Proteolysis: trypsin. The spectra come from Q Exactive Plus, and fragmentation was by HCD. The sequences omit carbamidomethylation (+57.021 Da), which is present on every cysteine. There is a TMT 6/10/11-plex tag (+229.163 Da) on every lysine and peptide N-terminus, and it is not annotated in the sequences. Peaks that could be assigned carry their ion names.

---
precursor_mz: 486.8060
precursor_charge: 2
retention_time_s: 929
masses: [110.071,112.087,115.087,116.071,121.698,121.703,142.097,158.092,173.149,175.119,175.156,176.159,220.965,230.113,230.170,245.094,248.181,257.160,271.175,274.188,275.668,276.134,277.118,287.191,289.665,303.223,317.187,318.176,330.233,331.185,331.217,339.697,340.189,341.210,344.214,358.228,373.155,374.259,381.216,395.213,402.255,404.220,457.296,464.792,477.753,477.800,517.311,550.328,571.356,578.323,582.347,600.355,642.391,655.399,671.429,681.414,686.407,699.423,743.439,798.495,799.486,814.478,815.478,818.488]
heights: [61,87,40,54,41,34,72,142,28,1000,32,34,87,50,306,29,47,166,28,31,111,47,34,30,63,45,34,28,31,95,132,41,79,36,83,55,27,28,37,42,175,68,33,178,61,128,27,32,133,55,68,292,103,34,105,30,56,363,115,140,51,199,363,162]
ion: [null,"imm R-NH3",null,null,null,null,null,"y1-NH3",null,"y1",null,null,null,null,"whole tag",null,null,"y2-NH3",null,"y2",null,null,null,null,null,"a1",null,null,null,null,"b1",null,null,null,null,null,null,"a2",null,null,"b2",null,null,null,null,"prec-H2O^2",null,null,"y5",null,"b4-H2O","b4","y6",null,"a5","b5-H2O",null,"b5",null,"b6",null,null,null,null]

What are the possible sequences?
TAPTVVR (0.90)